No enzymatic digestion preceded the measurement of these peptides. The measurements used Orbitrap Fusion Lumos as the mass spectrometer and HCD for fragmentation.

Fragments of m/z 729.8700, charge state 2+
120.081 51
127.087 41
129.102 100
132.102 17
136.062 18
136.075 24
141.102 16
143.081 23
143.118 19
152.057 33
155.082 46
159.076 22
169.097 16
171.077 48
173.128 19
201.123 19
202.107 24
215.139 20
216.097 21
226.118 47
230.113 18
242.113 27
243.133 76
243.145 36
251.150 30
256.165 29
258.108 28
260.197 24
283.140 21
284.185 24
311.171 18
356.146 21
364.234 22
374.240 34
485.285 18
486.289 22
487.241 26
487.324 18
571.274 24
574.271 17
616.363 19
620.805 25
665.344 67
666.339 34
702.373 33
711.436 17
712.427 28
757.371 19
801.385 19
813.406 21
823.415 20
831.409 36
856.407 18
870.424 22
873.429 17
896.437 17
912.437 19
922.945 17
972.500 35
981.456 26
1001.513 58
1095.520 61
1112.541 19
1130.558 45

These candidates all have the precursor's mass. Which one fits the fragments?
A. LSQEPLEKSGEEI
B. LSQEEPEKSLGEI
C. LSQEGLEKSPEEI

Choose C, LSQEGLEKSPEEI. b and y ions matched: 4 for A, 4 for B and 10 for C.

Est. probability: 99%
Fragment matches: y1 132.102; y4 487.241; y5 574.271; y6 702.373; y7 831.409; y9 1001.513; y10 1130.558; b2 201.123; b7 757.371; b9 972.500; y2-H2O 243.133; y10-H2O 1112.541; y11-H2O 2+ 620.805; b3-H2O 311.171; a2 173.128; int. PEE 356.146